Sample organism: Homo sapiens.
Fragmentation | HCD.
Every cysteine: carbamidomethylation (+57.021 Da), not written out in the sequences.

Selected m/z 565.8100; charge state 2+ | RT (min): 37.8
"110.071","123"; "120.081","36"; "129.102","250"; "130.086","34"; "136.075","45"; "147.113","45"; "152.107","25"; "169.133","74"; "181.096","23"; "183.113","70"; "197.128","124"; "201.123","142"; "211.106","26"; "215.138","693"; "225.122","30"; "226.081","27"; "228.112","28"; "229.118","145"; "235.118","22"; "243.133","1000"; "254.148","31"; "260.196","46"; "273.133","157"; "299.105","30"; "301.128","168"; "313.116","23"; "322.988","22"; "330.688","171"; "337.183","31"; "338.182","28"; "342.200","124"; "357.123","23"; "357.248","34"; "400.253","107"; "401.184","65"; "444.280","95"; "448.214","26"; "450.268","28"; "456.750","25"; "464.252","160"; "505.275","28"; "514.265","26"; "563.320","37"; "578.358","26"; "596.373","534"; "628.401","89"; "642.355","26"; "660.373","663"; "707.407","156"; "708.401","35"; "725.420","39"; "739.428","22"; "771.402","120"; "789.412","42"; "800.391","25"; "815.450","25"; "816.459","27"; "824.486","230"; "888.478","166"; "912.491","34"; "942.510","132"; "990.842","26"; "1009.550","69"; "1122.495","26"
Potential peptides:
1. LEVEPVGM(+15.99)LK, probability 99%
PTMs: oxidation on M8
Molecular formula: C50H87N11O16S
Matched intensity: 74%
Source protein: Cell surface glycoprotein MUC18 (MCAM, P43121)
Position in protein: 254-263
Taxon: Homo sapiens
Precursor neutral mass: 1129.605 Da
Assigned peaks:
243.133  b2
215.138  a2
660.373  y6
596.373  y6-CH4SO
129.102  y1-H2O
824.486  y8-CH4SO
330.688  y6++
888.478  y8
464.252  y4
229.118  internal EV
201.123  internal EV-CO
342.200  b3
197.128  internal PV
771.402  y7-H2O
400.253  y4-CH4SO
169.133  internal PV-CO
401.184  internal PVGM(+15.99)
260.196  y2
147.113  y1
789.412  y7
725.420  y7-CH4SO
563.320  y5
130.086  y1-NH3
254.148  internal PVG
225.122  b2-H2O
514.265  internal PVGM(+15.99)L
211.106  internal EV-H2O